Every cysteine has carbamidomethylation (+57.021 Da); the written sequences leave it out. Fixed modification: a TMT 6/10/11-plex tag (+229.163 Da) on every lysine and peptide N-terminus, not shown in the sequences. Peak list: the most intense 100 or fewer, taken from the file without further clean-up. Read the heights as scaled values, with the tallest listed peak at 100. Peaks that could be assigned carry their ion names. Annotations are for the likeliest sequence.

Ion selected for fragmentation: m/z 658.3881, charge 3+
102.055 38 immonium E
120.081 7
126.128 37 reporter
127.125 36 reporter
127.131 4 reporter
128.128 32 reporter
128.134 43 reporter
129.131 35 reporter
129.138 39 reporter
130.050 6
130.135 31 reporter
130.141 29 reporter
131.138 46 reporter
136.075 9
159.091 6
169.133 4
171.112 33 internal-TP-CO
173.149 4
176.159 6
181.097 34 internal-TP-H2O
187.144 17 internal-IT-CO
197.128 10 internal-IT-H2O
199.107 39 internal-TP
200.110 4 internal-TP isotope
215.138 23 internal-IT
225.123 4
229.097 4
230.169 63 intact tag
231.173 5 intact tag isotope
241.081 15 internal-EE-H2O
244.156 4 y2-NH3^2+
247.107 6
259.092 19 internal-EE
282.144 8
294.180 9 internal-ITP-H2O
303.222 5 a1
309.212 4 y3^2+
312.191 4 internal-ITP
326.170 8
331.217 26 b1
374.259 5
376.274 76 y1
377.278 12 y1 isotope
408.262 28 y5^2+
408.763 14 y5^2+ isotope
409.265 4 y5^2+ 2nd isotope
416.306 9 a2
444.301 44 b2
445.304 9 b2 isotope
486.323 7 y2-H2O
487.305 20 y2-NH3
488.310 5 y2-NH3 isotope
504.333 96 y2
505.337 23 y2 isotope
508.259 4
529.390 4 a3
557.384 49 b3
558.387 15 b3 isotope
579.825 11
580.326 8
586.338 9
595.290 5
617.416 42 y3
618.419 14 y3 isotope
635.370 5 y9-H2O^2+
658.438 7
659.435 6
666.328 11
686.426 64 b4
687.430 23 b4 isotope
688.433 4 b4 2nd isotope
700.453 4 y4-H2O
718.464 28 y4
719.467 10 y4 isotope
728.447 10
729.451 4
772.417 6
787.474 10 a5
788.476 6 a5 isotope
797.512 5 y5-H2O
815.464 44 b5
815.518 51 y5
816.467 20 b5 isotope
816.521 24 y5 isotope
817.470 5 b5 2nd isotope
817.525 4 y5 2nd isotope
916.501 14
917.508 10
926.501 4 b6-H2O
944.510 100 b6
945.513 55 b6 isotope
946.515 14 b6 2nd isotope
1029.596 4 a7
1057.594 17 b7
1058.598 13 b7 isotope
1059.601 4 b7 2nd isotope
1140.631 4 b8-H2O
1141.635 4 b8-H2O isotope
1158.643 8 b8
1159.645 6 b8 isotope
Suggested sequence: TILEEEITPTIQK
Certainty: very strong, 99%
Modified residues: only the fixed ones | Chemical formula: C83[13C]8H155N17[15N]2O28 | Error: -3.7 ppm | Intensity explained: 90% | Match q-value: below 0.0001 | Protein match: Structural maintenance of chromosomes protein 2 (Smc2, Q8CG48) | Residues: 197-209 | Organism: Mus musculus | Observed mass: 1972.142 Da | Residues the ladder does not order: none

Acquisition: Origin (species): Mus musculus. Experimental condition: material: CD4+ T cell blasts; extract: streptavidin affinity purification; mixed: p110δ-AviTag vs control pull-down, unstimulated vs TCR-stimulated. Proteolytic enzyme: trypsin. Fragmentation: HCD; instrument: Q Exactive Plus.